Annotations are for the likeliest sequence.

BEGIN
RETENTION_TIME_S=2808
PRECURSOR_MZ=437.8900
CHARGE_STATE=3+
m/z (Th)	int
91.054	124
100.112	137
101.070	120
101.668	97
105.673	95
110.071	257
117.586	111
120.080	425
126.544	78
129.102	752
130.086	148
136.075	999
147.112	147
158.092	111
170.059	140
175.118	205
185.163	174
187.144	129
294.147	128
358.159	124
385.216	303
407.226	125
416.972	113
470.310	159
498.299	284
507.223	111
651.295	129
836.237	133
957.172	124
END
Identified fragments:
mz,ion
147.112,y1+
294.147,y2+
407.226,y3+
651.295,y5+
385.216,b3+
498.299,b4+
129.102,y1-H2O+
130.086,y1-NH3+
358.159,internal-DEL
136.075,imm. Y
Assignment: IRDIYDELM[+15.9949]K
Posterior probability: 0.99
Could also be: nothing close
Mods: oxidation on M9; Molecular formula: C57H94N14O19S; Mass error: -4.5 ppm; Share of listed intensity explained: 53%; Bonds covered: 6 of 9; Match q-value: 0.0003; Taxon: Nitrospira moscoviensis; Measured neutral mass: 1310.648 Da; Stretches of unproven order: I1-D3, D6-E7

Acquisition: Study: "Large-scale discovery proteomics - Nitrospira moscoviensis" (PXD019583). Sampled organism(s): Nitrospira moscoviensis. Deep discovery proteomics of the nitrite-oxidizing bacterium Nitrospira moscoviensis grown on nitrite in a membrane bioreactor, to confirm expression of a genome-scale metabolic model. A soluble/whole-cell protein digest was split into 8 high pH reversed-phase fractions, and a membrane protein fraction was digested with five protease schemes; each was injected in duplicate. Recorded for this sample: run type: fraction series; strain: M-1; genome: NZ_CP011801.1; material: cells; medium: NOB mineral salts medium with nitrite; setting: membrane bioreactor, steady state; extract: soluble protein fraction, high pH reversed-phase fractionated; fraction: high pH fraction 5. The protein sample was treated with trypsin for digestion. Spectrometer: Q Exactive.